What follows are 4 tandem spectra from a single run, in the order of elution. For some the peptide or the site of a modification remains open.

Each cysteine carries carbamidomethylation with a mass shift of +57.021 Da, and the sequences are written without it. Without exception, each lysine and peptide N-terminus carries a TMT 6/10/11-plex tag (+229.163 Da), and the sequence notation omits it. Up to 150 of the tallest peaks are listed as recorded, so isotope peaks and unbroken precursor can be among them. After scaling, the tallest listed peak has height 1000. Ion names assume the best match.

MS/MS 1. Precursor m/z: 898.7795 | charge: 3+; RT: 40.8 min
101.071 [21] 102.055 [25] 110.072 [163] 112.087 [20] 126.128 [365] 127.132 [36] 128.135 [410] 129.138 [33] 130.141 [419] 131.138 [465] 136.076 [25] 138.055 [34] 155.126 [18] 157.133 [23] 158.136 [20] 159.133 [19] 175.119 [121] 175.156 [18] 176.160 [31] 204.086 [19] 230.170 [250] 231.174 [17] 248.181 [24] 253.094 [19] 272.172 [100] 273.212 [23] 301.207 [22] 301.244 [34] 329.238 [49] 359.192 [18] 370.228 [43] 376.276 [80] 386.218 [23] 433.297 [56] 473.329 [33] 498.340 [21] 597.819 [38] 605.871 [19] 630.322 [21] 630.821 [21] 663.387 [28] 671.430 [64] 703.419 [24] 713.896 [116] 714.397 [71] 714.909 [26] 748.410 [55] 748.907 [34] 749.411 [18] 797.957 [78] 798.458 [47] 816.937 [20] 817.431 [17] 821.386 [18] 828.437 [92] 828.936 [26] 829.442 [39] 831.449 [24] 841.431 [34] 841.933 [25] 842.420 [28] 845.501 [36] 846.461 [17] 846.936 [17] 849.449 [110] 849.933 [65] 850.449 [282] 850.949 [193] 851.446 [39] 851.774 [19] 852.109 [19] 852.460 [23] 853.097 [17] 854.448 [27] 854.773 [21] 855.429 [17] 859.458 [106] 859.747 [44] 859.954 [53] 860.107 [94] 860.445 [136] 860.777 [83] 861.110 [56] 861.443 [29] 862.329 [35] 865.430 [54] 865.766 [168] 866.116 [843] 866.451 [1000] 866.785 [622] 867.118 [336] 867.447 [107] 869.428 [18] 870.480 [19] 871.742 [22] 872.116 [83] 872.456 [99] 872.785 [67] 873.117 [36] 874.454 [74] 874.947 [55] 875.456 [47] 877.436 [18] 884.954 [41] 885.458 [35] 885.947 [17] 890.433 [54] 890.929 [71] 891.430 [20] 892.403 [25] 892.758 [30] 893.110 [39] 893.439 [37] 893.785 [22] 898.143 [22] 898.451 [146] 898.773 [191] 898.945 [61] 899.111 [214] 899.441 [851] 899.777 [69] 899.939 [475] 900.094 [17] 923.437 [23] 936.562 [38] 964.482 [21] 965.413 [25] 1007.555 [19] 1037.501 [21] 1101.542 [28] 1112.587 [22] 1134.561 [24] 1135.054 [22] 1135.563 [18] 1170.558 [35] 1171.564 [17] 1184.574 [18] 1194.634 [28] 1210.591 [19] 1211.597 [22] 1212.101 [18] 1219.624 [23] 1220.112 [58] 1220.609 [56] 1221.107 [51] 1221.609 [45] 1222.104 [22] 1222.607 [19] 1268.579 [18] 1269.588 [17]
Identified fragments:
* 376.276 = y1
* 433.297 = y2
* 663.387 = y4
* 849.449 = y6
* 964.482 = y7
* 1101.542 = y8
* 329.238 = b1
* 828.437 = b6
* 713.896 = b11++
* 923.437 = b14++
* 831.449 = y6-H2O
* 1170.558 = y9-H3PO4
* 884.954 = y14-H3PO4++
* 1134.561 = y19-H3PO4++
* 748.410 = b12-H3PO4++
* 816.937 = b13-H3PO4++
* 874.454 = b14-H3PO4++
* 301.244 = a1
* 866.116 = p-H3PO4+++
* 893.110 = p-NH3+++
* 898.773 = p+++
* 101.071 = Imm-Q
* 102.055 = Imm-E
* 110.072 = Imm-H
* 112.087 = Imm-R-NH3
* 230.170 = whole tag
* 126.128 = tag reporter
* 127.132 = tag reporter
* 128.135 = tag reporter
* 129.138 = tag reporter
* 130.141 = tag reporter
* 131.138 = tag reporter
* 231.174 = whole tag 13C
* 714.397 = b11++ 13C
* 748.907 = b12-H3PO4++ 13C
* 749.411 = b12-H3PO4++ 13C2
* 817.431 = b13-H3PO4++ 13C
* 829.442 = b6 13C
* 866.451 = p-H3PO4+++ 13C
* 866.785 = p-H3PO4+++ 13C2
* 867.118 = p-H3PO4+++ 13C3
* 885.458 = y14-H3PO4++ 13C
* 893.439 = p-NH3+++ 13C
* 899.111 = p+++ 13C
* 1135.054 = y19-H3PO4++ 13C
* 1135.563 = y19-H3PO4++ 13C2
* 1171.564 = y9-H3PO4 13C
Sequence: VGQAQDILRTDS(+79.97)HDGETEGK - 0.98

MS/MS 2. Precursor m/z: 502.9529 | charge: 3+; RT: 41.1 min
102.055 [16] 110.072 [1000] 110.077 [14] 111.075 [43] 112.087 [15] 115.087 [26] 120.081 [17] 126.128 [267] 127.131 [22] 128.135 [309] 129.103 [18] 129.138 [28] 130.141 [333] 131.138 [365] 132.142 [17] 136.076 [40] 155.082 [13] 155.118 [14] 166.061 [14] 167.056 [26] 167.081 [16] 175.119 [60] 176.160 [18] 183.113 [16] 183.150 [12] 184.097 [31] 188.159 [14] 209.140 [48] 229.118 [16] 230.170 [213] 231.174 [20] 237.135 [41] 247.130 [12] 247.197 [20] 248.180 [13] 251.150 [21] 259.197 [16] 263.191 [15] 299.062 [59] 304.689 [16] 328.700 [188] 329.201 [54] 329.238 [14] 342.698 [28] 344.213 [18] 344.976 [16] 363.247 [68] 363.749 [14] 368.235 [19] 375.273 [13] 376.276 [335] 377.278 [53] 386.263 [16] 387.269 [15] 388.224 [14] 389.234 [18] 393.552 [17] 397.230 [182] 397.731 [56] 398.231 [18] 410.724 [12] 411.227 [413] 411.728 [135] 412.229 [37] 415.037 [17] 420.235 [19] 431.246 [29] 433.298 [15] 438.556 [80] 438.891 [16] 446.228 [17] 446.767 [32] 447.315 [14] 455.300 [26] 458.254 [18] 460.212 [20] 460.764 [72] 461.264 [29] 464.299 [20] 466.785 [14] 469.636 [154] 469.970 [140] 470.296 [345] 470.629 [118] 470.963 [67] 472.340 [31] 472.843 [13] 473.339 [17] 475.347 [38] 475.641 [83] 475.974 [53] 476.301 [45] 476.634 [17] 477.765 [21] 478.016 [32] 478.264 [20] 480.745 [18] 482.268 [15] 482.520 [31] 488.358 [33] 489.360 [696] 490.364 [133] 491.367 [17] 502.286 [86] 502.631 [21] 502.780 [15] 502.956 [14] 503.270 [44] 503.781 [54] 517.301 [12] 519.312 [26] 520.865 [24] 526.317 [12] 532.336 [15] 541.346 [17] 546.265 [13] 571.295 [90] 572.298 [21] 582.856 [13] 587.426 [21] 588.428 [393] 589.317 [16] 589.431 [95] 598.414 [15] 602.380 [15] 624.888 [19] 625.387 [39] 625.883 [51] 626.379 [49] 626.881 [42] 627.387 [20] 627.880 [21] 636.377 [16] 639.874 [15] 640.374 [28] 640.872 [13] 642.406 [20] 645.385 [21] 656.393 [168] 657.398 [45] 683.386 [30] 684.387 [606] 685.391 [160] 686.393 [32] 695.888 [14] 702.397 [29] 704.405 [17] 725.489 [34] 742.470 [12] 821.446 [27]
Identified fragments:
* 376.276 = y1
* 489.360 = y2
* 588.428 = y3
* 725.489 = y4
* 363.247 = y4++
* 344.213 = b1
* 431.246 = b2
* 460.212 = b6++
* 684.387 = b5-H3PO4
* 821.446 = b6-H3PO4
* 411.227 = b6-H3PO4++
* 460.764 = b7-H3PO4++
* 517.301 = b8-H3PO4++
* 470.296 = p-H3PO4+++
* 502.956 = p+++
* 209.140 = internal HV-CO
* 237.135 = internal HV
* 251.150 = internal LH
* 110.072 = Imm-H
* 230.170 = whole tag
* 126.128 = tag reporter
* 127.131 = tag reporter
* 128.135 = tag reporter
* 129.138 = tag reporter
* 130.141 = tag reporter
* 131.138 = tag reporter
* 111.075 = Imm-H 13C
* 132.142 = tag reporter 13C
* 231.174 = whole tag 13C
* 363.749 = y4++ 13C
* 377.278 = y1 13C
* 411.728 = b6-H3PO4++ 13C
* 412.229 = b6-H3PO4++ 13C2
* 461.264 = b7-H3PO4++ 13C
* 470.629 = p-H3PO4+++ 13C
* 470.963 = p-H3PO4+++ 13C2
* 490.364 = y2 13C
* 491.367 = y2 13C2
* 589.431 = y3 13C
* 685.391 = b5-H3PO4 13C
* 686.393 = b5-H3PO4 13C2
Sequence: NSAS(+79.97)LHVLK - 0.98

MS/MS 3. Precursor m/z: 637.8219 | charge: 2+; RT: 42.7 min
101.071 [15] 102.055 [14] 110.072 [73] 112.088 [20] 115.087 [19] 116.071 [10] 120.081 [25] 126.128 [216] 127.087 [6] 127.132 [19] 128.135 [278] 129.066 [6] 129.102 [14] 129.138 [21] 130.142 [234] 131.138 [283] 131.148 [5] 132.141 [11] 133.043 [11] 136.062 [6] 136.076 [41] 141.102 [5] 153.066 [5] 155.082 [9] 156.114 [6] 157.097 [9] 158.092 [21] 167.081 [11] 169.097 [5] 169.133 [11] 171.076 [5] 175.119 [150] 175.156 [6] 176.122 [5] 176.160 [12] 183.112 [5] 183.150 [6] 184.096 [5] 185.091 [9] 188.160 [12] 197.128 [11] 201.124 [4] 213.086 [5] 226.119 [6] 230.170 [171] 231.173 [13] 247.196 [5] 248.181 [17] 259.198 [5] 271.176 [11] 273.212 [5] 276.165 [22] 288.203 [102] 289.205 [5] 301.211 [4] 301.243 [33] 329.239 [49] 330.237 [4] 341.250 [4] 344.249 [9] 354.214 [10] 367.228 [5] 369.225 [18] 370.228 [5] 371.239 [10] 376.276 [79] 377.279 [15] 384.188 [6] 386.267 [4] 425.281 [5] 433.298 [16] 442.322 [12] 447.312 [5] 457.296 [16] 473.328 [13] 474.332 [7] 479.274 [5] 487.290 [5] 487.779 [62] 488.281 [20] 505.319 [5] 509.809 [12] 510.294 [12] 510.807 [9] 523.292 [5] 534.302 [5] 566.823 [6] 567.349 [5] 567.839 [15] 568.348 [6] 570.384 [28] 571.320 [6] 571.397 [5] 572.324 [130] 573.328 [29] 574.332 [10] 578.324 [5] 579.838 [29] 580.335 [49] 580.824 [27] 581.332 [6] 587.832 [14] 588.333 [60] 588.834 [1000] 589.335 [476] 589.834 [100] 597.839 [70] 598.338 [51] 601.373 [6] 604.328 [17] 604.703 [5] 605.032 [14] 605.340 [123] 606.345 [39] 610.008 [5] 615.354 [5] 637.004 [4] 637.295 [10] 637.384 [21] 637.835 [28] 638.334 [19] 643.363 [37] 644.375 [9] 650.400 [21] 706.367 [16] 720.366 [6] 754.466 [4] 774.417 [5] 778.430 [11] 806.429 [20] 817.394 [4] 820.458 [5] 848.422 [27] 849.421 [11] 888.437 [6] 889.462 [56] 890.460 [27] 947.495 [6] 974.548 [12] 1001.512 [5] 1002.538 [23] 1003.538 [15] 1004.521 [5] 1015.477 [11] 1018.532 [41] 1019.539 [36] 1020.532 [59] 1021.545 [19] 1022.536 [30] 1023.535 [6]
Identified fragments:
* 175.119 = y1
* 288.203 = y2
* 329.239 = b1
* 457.296 = b2
* 572.324 = b3
* 643.363 = b4
* 806.429 = b5
* 158.092 = y1-NH3
* 271.176 = y2-NH3
* 371.239 = y3-H3PO4
* 534.302 = y4-H3PO4
* 605.340 = y5-H3PO4
* 720.366 = y6-H3PO4
* 848.422 = y7-H3PO4
* 889.462 = b6-H3PO4
* 1002.538 = b7-H3PO4
* 301.243 = a1
* 778.430 = a5
* 588.834 = p-H3PO4++
* 101.071 = Imm-Q
* 112.088 = Imm-R-NH3
* 136.076 = Imm-Y
* 230.170 = whole tag
* 126.128 = tag reporter
* 127.132 = tag reporter
* 128.135 = tag reporter
* 129.138 = tag reporter
* 130.142 = tag reporter
* 131.138 = tag reporter
* 131.148 = tag reporter
* 132.141 = tag reporter 13C
* 176.122 = y1 13C
* 231.173 = whole tag 13C
* 289.205 = y2 13C
* 573.328 = b3 13C
* 574.332 = b3 13C2
* 589.335 = p-H3PO4++ 13C
* 589.834 = p-H3PO4++ 13C2
* 606.345 = y5-H3PO4 13C
* 849.421 = y7-H3PO4 13C
* 890.460 = b6-H3PO4 13C
* 1003.538 = b7-H3PO4 13C
Sequence: VQDAYT(+79.97)LR - 0.99

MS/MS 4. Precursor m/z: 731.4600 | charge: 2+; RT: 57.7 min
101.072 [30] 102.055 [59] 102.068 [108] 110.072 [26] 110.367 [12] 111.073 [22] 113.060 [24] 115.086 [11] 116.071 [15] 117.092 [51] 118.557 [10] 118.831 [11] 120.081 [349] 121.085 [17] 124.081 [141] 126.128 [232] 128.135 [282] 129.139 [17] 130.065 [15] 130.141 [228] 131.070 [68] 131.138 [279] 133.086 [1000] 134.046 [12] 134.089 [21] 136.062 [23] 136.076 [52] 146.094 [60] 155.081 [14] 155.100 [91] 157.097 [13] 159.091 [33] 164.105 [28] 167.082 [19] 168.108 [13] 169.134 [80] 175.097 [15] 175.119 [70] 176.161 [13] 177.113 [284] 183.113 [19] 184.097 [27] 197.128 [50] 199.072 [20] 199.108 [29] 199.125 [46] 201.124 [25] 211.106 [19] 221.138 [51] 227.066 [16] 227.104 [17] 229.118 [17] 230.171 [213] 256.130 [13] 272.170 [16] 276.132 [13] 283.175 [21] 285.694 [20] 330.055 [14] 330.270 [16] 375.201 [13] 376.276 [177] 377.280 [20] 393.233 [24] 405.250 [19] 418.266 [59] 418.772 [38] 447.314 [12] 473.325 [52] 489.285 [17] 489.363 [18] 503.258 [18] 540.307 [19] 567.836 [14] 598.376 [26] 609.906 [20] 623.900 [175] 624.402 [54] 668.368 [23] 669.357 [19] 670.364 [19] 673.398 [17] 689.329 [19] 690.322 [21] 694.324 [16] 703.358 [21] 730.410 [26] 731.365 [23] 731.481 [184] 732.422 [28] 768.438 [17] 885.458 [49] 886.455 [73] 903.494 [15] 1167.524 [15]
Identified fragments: none
Sequence: not identified

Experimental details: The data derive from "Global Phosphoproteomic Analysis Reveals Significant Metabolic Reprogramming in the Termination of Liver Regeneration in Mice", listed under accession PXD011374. The sample was prepared from Mus musculus. Peptides were generated by digestion with trypsin. Run on Q Exactive Plus, fragmented with HCD.